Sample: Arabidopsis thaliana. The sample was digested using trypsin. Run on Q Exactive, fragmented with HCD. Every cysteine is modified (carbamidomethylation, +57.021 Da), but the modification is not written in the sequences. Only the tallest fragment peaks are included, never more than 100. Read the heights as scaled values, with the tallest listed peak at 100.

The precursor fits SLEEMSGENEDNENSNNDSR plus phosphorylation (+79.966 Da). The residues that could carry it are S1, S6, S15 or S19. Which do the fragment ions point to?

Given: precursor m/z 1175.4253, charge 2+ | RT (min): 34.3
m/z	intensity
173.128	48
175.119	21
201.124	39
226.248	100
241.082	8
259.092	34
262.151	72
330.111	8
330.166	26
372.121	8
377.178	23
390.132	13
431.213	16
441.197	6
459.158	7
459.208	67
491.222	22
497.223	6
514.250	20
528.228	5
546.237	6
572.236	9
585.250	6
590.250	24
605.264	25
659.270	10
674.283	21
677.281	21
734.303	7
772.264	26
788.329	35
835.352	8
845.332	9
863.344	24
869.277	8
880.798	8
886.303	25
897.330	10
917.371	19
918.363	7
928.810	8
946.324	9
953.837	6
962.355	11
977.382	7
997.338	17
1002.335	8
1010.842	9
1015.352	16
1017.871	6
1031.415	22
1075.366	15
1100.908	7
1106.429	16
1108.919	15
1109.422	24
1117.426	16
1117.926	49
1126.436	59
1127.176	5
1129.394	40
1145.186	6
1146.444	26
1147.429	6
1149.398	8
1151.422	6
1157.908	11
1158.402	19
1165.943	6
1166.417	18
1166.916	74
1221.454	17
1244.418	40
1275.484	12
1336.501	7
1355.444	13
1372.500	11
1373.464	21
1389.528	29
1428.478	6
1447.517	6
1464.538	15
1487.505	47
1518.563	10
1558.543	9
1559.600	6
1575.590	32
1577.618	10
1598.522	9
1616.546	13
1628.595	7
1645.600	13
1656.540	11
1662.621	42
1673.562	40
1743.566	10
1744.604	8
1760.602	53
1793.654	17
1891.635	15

Modified at S15: SLEEMSGENEDNENS(ph)NNDSR. ion(s): y2 at 262.151, y3 at 377.178 and y5 at 605.264 | fits: S15 | does not fit: S19. The ions y9 at 1129.394, y10 at 1244.418 and y12 at 1487.505 fit S15 and not S6. b4 at 459.208, y12 at 1487.505 and y15 at 1760.602 can be matched with the modification on S15, but not with it on S1.

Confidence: confident, 99%
Peak annotations: [(1166.916, "parent-17(2+)"), (262.151, "y2"), (459.208, "b4"), (1126.436, "parent-98(2+)"), (1760.602, "y15"), (173.128, "a2"), (1487.505, "y12"), (1662.621, "y15-98"), (1244.418, "y10"), (1129.394, "y9"), (1673.562, "y14"), (201.124, "b2"), (788.329, "y7-98"), (259.092, "int(EE)"), (1575.590, "y14-98"), (1389.528, "y12-98"), (772.264, "y6"), (1146.444, "y10-98"), (330.166, "b3"), (886.303, "y7"), (605.264, "y5"), (590.250, "b5"), (863.344, "b8"), (377.178, "y3"), (1031.415, "y9-98"), (491.222, "y4"), (674.283, "y6-98"), (175.119, "y1"), (1373.464, "y11"), (677.281, "b6"), (917.371, "y8-98"), (1166.417, "parent-18(2+)"), (1221.454, "b11"), (997.338, "y8-18"), (1793.654, "y16-98"), (1015.352, "y8"), (431.213, "a4"), (1106.429, "b10"), (1464.538, "b13"), (1075.366, "y18(2+)"), (1891.635, "y16"), (390.132, "int(EEM)"), (1355.444, "y11-18"), (1616.546, "y13"), (1275.484, "y11-98"), (1656.540, "y14-17"), (1743.566, "y15-17"), (659.270, "b6-18"), (1518.563, "y13-98"), (897.330, "y16-98(2+)"), (572.236, "b5-18"), (946.324, "y16(2+)"), (1598.522, "y13-18"), (1010.842, "y17(2+)"), (845.332, "b8-18"), (1002.335, "y17-17(2+)"), (880.798, "y15(2+)"), (835.352, "a8"), (869.277, "y7-17"), (372.121, "int(EEM-18)"), (241.082, "int(EE-18)"), (734.303, "b7"), (977.382, "b9"), (441.197, "b4-18"), (1447.517, "b13-17")]